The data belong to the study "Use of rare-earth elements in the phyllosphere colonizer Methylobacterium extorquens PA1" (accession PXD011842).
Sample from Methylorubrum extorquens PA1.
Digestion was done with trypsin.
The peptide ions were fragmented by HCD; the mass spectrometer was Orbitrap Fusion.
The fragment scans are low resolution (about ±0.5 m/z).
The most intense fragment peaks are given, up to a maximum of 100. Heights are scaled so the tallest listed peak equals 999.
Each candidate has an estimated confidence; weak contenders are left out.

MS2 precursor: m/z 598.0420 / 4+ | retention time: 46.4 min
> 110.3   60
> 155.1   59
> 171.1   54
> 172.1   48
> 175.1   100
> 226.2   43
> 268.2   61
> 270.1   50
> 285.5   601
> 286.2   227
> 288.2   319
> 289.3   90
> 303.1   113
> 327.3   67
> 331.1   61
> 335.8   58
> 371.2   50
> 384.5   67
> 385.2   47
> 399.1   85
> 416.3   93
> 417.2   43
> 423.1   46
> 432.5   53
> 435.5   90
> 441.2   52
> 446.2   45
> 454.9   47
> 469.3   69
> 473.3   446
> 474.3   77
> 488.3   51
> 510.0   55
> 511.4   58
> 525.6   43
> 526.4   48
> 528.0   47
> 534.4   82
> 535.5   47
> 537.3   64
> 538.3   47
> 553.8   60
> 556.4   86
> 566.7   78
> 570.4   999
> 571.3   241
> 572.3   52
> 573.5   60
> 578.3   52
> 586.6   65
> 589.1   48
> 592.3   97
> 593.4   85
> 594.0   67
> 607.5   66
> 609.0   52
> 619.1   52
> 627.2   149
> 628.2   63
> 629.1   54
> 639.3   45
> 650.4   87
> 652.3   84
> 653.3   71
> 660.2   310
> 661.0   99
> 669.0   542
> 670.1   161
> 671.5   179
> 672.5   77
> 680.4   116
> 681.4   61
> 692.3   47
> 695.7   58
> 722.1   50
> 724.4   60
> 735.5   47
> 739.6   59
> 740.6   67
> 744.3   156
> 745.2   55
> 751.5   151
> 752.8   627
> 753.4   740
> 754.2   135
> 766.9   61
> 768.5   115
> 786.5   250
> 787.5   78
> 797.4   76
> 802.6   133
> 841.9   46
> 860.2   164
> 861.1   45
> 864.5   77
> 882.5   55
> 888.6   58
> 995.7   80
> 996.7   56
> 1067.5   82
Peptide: MDDHKPIETPDGPAVDTPGIGAR (secure, 99%)
Molecular formula: C101H161N29O36S; Mass error: +0.4 ppm; Intensity explained: 45%; Bond coverage: 12 of 22; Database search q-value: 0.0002; From protein: Sulfite reductase [NADPH] hemoprotein beta-component (cysI, A9W4X6)
Marked peaks:
ion	m/z
y6	570.4
b14²⁺	752.8
b12²⁺	669.0
y5	473.3
b12-H2O²⁺ or b12-NH3²⁺	660.2
y8	786.5
y6 13C	571.3
y3-NH3 or y6²⁺	286.2
y7	671.5
b16²⁺	860.2
b14-NH3²⁺ or b14-H2O²⁺	744.3
b5	627.2
b15²⁺	802.6
y3	303.1
y1	175.1
y4	416.3
b9	1067.5
b9²⁺	534.4
y8 13C	787.5
y5 13C	474.3
y7 13C	672.5
b5 13C	628.2
b6	724.4
Imm-H	110.3